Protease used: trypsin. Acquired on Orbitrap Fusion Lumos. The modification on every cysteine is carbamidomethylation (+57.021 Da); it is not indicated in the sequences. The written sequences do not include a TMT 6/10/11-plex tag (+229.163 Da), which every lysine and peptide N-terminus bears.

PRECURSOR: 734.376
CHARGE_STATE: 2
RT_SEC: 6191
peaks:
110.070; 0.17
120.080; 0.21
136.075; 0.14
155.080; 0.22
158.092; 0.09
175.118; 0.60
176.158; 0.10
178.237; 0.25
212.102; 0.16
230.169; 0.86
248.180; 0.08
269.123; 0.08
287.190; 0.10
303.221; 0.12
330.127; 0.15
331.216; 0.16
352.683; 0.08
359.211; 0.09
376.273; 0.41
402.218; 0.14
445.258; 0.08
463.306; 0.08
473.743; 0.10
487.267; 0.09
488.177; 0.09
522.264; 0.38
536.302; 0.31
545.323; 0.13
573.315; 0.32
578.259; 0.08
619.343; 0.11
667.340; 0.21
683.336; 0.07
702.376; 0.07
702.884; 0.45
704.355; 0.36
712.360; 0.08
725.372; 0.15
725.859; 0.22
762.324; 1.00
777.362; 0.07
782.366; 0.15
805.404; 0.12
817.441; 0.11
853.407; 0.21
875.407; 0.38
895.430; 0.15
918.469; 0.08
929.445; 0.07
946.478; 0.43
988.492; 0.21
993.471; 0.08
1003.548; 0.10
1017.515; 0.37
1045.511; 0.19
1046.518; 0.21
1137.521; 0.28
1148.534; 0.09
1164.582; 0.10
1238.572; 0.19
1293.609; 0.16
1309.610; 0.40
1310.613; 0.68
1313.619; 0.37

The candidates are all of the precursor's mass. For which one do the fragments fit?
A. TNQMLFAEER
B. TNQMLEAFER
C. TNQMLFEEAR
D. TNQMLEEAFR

The answer is B. Totals of matched b and y ions: 9 for A, 12 for B, 8 for C and 10 for D.

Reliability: very strong, 99%
Fragment ions:
  175.118 y_1
  522.264 y_4
  895.430 y_7
  1137.521 y_9
  331.216 b_1
  445.258 b_2
  573.315 b_3
  704.355 b_4
  817.441 b_5
  946.478 b_6
  1017.515 b_7
  1164.582 b_8
  158.092 y_1-17
  929.445 b_6-17
  303.221 a_1
  545.323 a_3
  725.372 precursor-18(2+)
  725.859 precursor-17(2+)
  120.080 Imm-F
  230.169 whole tag